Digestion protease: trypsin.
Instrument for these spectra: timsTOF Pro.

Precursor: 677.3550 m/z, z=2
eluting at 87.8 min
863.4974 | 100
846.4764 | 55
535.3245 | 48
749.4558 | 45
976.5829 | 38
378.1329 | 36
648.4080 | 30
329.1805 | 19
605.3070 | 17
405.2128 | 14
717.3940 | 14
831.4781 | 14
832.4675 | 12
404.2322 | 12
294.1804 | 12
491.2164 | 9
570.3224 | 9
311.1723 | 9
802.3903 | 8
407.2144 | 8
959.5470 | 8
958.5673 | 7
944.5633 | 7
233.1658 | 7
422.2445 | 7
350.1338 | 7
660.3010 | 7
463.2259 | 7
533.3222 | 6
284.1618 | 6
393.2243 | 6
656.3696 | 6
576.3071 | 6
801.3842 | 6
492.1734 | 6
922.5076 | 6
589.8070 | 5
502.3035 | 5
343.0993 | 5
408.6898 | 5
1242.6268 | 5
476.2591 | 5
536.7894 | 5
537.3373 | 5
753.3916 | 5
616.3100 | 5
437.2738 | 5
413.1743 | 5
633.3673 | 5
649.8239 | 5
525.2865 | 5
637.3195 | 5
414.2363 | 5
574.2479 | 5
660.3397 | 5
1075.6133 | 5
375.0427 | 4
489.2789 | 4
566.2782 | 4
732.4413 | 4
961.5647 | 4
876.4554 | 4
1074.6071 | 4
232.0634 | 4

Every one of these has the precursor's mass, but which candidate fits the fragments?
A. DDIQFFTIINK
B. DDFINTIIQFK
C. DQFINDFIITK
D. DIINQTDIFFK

B, namely DDFINTIIQFK. Totals of matched b and y ions: 0 for A, 9 for B, 0 for C and 1 for D.

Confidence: secure, 99%
Assigned peaks: 294.1804 [y2], 311.1723 [int(INT-18)], 329.1805 [int(INT)], 350.1338 [a3], 378.1329 [b3], 404.2322 [y3-18], 405.2128 [y3-17], 422.2445 [y3], 491.2164 [b4], 502.3035 [int(IIQF)], 535.3245 [y4], 648.4080 [y5], 749.4558 [y6], 801.3842 [b7-18], 846.4764 [y7-17], 863.4974 [y7], 958.5673 [y8-18], 959.5470 [y8-17], 976.5829 [y8]
Probable second peptide in the scan: FMEILIPDAFR, 2+, precursor 676.36. Ions: 393.2243 [y3], 605.3070 [y5], 831.4781 [y7], 944.5633 [y8]